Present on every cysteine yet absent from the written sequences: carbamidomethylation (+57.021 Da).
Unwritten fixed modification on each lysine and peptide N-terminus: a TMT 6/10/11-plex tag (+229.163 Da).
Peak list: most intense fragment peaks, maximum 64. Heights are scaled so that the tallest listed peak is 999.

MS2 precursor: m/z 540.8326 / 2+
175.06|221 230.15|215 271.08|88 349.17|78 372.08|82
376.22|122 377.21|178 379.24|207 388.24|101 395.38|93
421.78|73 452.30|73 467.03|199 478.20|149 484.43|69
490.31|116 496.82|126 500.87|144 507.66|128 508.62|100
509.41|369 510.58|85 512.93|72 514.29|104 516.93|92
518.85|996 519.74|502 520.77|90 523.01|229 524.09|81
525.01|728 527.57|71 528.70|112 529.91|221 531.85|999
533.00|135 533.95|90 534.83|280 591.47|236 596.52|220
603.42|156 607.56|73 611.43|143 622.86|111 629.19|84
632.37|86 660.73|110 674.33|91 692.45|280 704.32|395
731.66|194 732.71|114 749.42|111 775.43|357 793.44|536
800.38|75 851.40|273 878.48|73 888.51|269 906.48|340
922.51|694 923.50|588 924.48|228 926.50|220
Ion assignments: 175.06 = y1, 271.08 = y2-NH3, 349.17 = a1, 377.21 = b1, 478.20 = b2, 490.31 = y4, 531.85 = p-H2O++, 591.47 = b3, 603.42 = y5, 674.33 = b4-H2O, 692.45 = b4, 704.32 = y6, 775.43 = b5-H2O, 793.44 = b5, 878.48 = a6, 888.51 = b6-H2O, 906.48 = b6
Best match: FTLTTLR
Confidence: 99%
PTMs: only the fixed ones; Elemental formula: C47[13C]4H86N11[15N]O13; Calculated monoisotopic mass: 1079.6542 Da; Precursor mass error: -3.3 ppm; Share of listed intensity explained: 33%; Cleavages seen: 6 of 6; Measured neutral mass: 1079.651 Da

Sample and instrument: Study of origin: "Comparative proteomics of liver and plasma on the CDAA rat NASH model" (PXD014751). The sample originates from Rattus norvegicus. Digest: trypsin. For these measurements the instrument was Orbitrap Fusion Lumos and fragmentation was done by CID. Fragment m/z values are accurate only to about 0.5.